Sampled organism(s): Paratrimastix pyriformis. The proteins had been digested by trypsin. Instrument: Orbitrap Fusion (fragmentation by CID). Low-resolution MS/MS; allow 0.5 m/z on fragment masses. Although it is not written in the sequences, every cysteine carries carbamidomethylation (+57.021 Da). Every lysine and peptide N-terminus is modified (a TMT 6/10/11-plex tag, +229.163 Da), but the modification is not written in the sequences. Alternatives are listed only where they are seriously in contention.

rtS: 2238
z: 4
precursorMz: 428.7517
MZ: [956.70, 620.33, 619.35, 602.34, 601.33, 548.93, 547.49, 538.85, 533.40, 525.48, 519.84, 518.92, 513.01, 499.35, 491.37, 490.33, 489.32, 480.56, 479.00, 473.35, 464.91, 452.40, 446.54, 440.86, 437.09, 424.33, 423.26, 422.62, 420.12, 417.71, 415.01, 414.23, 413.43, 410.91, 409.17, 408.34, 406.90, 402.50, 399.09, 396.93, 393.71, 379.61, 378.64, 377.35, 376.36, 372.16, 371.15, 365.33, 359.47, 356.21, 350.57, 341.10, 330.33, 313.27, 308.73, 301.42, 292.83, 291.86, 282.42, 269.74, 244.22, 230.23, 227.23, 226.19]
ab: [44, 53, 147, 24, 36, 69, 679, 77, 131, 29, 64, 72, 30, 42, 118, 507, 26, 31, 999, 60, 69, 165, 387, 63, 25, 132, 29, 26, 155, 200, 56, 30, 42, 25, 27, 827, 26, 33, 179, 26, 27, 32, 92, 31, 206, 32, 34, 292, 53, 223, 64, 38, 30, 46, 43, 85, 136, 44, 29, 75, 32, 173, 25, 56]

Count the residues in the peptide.
Length: 10 residues.

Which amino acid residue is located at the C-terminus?
The residue is lysine (K).

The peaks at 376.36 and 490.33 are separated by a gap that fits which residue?
For a gap of 113.97, the match is asparagine (N), with residue mass 114.04.

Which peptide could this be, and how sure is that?
RTEVIQHENK
How sure: 99%

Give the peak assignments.
365.33  b7+++
376.36  y1
377.35  y1 isotope
378.64  y4++
408.34  b8+++
424.33  precursor-H2O++++
446.54  b9+++
479.00  b6++
490.33  y2
491.37  y2 isotope
499.35  y6++
547.49  b7++
548.93  y7++
601.33  y3-H2O
619.35  y3
620.33  y3 isotope
956.70  b6

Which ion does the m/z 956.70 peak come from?
The signal at m/z 956.70 corresponds to b6, namely the first 6 residues (RTEVIQ), charge 1+.

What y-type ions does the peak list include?
y1, y2, y3, y4, y6 and y7.

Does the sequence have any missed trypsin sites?
1; cleavage was missed after R1.

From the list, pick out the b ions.
b6, b7, b8 and b9.